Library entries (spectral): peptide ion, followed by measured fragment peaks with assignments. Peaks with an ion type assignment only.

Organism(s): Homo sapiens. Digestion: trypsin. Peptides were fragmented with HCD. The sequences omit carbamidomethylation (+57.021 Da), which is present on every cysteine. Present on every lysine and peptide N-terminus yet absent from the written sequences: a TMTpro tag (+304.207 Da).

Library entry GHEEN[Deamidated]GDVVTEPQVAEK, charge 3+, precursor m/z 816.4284
- 522.732 <100%> = b7++
- 651.400 <39%> = y3
- 226.119 <28%> = internal PQ
- 975.580 <25%> = y6
- 572.266 <25%> = b8++
- 451.321 <21%> = y1
- 580.363 <18%> = y2
- 750.468 <18%> = y4
- 1044.456 <17%> = b7
- 663.318 <12%> = b10-H2O++
- 379.195 <11%> = b4++
- 757.380 <10%> = b4
- 513.726 <10%> = b7-H2O++
- 872.408 <10%> = b5
- 628.338 <9%> = b3
- 436.708 <9%> = b5++
- 110.071 <9%> = imm. H
- 499.295 <8%> = b2
- 325.187 <8%> = internal PQV
- 488.293 <7%> = y6++
- 198.124 <6%> = internal PQ-CO
- 1242.593 <5%> = b9
- 621.801 <5%> = b9++
- 305.216 <5%> = cleaved tag
- 465.221 <4%> = b6++
- 563.259 <4%> = b8-H2O++
- 314.674 <4%> = b3++
- 1205.674 <4%> = y8
- 878.532 <4%> = y5
- 861.505 <3%> = y5-NH3
- 479.782 <3%> = y6-NH3++
- 1325.625 <3%> = b10-H2O
- 430.762 <3%> = y5-H2O++
- 396.224 <2%> = internal PQVA
Confidence: almost certain, 99%

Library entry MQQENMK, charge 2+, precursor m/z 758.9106
- 451.321 <100%> = y1
- 436.256 <91%> = b1
- 305.215 <85%> = cleaved tag
- 935.457 <80%> = b5
- 564.315 <59%> = b2
- 692.375 <58%> = b3
- 696.404 <57%> = y3
- 821.417 <48%> = b4
- 408.259 <44%> = a1
- 582.357 <36%> = y2
- 825.441 <34%> = y4
- 664.374 <33%> = a3
- 1066.491 <29%> = b6
- 793.416 <20%> = a4
- 953.504 <19%> = y5
Confidence: almost certain, 99%